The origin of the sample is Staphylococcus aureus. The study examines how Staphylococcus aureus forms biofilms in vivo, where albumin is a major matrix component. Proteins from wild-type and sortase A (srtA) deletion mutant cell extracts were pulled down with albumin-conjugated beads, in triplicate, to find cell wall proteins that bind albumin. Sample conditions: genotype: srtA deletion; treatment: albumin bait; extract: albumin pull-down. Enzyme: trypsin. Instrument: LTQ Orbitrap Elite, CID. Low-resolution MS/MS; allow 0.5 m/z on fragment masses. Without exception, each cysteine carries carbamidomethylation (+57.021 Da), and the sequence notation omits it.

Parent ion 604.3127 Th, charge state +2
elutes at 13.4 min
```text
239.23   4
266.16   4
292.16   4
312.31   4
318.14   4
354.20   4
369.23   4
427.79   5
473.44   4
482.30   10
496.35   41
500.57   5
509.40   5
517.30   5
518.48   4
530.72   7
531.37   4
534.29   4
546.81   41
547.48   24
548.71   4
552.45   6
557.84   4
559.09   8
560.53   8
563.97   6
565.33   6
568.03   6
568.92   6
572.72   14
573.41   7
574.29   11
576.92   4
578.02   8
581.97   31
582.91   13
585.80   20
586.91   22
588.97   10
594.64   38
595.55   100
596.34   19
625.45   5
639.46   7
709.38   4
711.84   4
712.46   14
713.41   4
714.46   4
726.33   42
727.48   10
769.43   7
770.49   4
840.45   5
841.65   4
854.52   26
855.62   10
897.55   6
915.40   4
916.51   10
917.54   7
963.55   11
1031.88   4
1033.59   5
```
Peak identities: none
Candidate sequences: no peptide assigned